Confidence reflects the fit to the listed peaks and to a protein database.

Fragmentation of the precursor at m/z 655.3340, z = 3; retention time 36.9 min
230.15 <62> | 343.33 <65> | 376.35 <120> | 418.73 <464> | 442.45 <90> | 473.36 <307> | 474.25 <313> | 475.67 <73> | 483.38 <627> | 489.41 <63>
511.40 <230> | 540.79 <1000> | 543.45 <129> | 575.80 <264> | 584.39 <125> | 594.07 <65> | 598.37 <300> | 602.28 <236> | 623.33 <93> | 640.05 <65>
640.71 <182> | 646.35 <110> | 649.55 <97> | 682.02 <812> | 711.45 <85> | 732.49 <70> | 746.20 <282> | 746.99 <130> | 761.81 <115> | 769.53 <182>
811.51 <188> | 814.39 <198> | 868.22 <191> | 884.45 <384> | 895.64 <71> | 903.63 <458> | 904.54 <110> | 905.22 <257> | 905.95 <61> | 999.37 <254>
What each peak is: no ion series assigned
Proposed peptide: no confident match

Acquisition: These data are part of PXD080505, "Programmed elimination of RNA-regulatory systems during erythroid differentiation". Organisms in this study: Homo sapiens and Mus musculus. Sample conditions: material: sorted blood reticulocytes; method: TMT multiplexed, SPS-MS3 with FAIMS; fraction: BPRP fraction 06. Proteolytic enzyme: trypsin. The experiment used CID for fragmentation. Fragment m/z values are accurate only to about 0.5.